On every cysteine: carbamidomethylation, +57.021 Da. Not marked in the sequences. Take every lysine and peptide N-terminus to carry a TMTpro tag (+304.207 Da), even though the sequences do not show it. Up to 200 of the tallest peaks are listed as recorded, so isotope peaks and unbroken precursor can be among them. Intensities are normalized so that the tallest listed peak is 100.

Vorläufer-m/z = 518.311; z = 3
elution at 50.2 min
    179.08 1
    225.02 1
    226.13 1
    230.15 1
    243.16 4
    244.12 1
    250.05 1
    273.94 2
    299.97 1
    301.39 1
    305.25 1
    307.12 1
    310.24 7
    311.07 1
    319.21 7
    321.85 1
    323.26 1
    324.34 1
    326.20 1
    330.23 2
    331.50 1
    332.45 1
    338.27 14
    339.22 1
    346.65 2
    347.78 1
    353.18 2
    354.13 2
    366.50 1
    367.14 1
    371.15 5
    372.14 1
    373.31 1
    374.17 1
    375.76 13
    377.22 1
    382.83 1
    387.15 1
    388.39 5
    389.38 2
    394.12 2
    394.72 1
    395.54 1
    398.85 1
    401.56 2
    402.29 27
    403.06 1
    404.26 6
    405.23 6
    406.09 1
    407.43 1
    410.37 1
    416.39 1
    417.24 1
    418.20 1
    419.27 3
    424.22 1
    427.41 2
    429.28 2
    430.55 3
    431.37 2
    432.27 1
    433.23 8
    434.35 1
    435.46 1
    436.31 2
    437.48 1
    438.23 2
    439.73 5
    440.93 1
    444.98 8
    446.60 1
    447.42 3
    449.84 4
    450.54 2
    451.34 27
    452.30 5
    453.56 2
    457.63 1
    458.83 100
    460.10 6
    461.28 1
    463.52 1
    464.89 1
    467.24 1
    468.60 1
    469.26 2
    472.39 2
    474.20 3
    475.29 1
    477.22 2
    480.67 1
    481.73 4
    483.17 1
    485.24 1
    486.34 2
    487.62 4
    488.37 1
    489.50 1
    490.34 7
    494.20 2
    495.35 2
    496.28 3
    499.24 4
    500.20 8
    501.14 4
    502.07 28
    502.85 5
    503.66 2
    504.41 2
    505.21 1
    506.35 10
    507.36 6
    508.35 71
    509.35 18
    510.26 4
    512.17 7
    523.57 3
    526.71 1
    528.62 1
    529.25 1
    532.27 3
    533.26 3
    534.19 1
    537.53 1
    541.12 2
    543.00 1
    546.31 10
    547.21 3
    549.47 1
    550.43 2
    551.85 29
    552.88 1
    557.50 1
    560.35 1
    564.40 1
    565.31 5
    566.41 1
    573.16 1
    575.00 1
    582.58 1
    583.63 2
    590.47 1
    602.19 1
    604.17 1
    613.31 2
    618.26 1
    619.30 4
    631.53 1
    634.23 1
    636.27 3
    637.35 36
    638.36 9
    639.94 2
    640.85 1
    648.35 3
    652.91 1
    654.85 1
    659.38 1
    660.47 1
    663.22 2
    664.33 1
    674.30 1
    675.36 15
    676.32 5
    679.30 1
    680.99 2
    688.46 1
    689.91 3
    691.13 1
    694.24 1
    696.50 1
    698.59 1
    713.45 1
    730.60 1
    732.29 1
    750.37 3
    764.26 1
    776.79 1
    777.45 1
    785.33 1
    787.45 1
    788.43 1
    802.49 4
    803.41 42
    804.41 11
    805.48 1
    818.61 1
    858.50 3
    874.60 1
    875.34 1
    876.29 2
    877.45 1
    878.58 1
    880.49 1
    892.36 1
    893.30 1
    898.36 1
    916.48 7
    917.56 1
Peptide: QLEQLEGK (0.99)
Calculated monoisotopic mass: 1551.9118 Da; Explained intensity: 57%; Neutral mass: 1551.911 Da
Ion assignments: 338.27: b3(2+), 375.76: y4(2+), 402.29: b4(2+), 405.23: a1, 439.73: y5(2+), 451.34: y1, 452.30: y1 iso1, 458.83: b5(2+), 490.34: y2-H2O, 508.35: y2, 509.35: y2 iso1, 546.31: b2, 547.21: b2 iso1, 551.85: b7(2+) or y7-H2O(2+), 619.30: y3-H2O, 637.35: y3, 638.36: y3 iso1, 675.36: b3, 676.32: b3 iso1, 750.37: y4, 803.41: b4, 804.41: b4 iso1, 916.48: b5, 917.56: b5 iso1

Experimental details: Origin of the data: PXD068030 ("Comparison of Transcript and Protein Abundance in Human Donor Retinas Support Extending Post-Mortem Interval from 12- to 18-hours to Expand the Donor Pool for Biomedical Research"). Derived from Homo sapiens. Protein digestion was performed with trypsin. Fragment spectra were generated by CID and measured on Orbitrap Eclipse. Fragments were measured at unit resolution, so match them within 0.5 m/z.